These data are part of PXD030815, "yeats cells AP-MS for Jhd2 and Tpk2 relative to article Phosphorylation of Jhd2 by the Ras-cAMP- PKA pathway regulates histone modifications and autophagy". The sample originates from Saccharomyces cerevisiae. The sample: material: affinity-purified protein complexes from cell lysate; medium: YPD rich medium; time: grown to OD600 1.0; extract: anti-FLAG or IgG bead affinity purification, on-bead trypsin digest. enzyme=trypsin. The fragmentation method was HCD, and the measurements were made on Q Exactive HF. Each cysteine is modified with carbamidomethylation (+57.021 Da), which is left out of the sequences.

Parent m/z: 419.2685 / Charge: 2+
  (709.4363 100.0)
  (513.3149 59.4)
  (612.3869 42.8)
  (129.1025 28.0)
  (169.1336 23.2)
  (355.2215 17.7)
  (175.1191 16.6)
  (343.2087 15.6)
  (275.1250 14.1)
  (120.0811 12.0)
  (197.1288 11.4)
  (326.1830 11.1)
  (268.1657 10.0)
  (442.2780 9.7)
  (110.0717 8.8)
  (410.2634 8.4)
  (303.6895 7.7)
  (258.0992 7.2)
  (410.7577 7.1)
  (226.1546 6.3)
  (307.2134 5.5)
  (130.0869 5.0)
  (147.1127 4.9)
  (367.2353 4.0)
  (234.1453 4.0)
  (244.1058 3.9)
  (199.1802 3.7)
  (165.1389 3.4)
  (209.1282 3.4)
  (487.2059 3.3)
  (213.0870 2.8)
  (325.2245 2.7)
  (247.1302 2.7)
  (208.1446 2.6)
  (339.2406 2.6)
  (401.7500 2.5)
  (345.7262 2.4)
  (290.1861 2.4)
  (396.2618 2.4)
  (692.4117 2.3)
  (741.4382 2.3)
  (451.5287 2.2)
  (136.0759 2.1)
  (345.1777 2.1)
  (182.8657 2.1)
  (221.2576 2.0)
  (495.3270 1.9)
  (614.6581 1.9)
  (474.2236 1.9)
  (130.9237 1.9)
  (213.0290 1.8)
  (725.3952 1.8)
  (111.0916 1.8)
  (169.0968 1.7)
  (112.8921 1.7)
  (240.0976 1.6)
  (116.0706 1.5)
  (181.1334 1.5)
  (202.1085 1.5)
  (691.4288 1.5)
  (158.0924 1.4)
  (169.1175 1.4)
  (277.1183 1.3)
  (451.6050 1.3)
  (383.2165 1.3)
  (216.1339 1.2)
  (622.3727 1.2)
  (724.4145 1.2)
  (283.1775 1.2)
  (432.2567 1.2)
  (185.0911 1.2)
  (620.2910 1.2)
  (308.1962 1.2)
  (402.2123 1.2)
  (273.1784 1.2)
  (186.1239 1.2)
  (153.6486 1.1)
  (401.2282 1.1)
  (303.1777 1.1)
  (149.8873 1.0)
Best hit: KPVAVPAR (prob. 0.99)
Formula: C38H68N12O9; Share of listed intensity explained: 68%; Bonds covered: 6 of 7; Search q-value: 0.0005; Measured neutral mass: 836.522 Da; Peptide ends: one end was not made by the enzyme
Fragment matches: {"y1-NH3+": 158.09, "internal-PA": 169.10, "internal-PV-CO": 169.13, "y1+": 175.12, "internal-PV": 197.13, "b2-H2O+": 208.14, "b2-NH3+": 209.13, "b2+": 226.15, "internal-PVA": 268.17, "b3-H2O+": 307.21, "b3-NH3+": 308.20, "b3+": 325.22, "y3-NH3+": 326.18, "y3+": 343.21, "y7++": 355.22, "internal-PVAV": 367.24, "b4+": 396.26, "precursor-H2O++": 410.26, "precursor-NH3++": 410.76, "y4+": 442.28, "b5+": 495.33, "y5+": 513.31, "y6+": 612.39, "y7-NH3+": 692.41, "y7+": 709.44}